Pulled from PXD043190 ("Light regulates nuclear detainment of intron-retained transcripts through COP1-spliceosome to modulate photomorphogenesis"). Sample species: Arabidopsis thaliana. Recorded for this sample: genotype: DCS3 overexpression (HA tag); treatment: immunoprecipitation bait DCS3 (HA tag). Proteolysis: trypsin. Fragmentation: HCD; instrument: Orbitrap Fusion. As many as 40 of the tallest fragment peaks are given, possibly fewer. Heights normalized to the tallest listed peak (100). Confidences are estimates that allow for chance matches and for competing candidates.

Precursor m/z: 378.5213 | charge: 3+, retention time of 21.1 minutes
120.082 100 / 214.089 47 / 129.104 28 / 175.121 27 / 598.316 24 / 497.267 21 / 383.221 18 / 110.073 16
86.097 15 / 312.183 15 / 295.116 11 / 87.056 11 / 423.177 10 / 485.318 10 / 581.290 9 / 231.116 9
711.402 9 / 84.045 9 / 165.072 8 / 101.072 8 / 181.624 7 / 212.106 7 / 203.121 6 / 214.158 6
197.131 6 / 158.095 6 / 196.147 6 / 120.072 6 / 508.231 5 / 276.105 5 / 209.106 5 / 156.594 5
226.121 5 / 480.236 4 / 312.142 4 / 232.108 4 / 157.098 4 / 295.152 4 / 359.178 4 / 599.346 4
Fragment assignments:
y1 175.12
y2 312.18
y2 2+ 156.59
y3 383.22
y4 497.27
y5 598.32
y6 711.40
b2 295.12
b3 423.18
y1-NH3 158.10
y4-NH3 480.24
y5-NH3 581.29
b2-CH4SO 231.12
b3-CH4SO 359.18
int. AH 209.11
int. M(ox)Q 276.11
imm(Q-NH3) 84.05
imm(L/I) 86.10
imm(N) 87.06
imm(Q) 101.07
imm(H) 110.07
imm(F) 120.08
Candidate sequences: {"FM(ox)QLTNAHR": "almost certain, 99%"}
Precursor error: -2.4 ppm; Intensity explained: 67%; Observed mass: 1132.542 Da